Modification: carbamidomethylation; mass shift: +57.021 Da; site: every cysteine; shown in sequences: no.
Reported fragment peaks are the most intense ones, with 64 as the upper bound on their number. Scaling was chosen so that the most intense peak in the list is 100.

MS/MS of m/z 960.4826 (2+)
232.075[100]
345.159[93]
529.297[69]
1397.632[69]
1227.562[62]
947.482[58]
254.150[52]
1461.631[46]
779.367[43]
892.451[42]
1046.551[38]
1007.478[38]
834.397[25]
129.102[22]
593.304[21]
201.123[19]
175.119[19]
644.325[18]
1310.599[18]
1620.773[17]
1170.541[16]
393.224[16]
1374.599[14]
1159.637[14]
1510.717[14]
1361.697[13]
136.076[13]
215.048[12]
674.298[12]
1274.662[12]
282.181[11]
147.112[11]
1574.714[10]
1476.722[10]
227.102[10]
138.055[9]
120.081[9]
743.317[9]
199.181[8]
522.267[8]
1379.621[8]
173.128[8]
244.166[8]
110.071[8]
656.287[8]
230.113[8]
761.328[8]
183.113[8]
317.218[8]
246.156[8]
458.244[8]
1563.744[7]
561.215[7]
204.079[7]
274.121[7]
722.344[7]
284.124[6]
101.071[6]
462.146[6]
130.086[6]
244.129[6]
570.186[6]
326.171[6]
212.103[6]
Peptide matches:
- ISVGSDSDLVIW(+3.99)DPDAVK 0.90
Mods: oxidation to kynurenine on W12
Formula: C84H134N20O31
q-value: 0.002
Protein match: Dihydropyrimidinase-related protein 3 (DPYSL3, Q14195)
Location: 401-418
Measured neutral mass: 1918.951 Da
Stretches of unproven order: I1-S2, P14-D15, A16-V17
Ions assigned: 147.112 [y1]; 317.218 [y3]; 529.297 [y5]; 644.325 [y6]; 834.397 [y7]; 947.482 [y8]; 1046.551 [y9]; 1159.637 [y10]; 1274.662 [y11]; 1361.697 [y12]; 1476.722 [y13]; 1563.744 [y14]; 1620.773 [y15]; 201.123 [b2]; 761.328 [b8]; 129.102 [y1-H2O]; 130.086 [y1-NH3]; 183.113 [b2-H2O]; 282.181 [b3-H2O]; 743.317 [b8-H2O]; 173.128 [a2]; 244.129 [internal SVG]; 284.124 [internal PDA]

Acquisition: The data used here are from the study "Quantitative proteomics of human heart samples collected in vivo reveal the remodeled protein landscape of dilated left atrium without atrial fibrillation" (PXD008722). Sample origin: Homo sapiens. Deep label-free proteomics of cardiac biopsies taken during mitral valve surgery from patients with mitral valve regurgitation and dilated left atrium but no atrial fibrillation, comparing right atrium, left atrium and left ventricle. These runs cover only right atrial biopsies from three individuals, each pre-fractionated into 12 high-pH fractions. Sample conditions: material: right atrium biopsy; clinical group: mitral valve regurgitation; fraction: 11. Peptides were generated by digestion with trypsin. MS/MS on Q Exactive, fragmentation by HCD.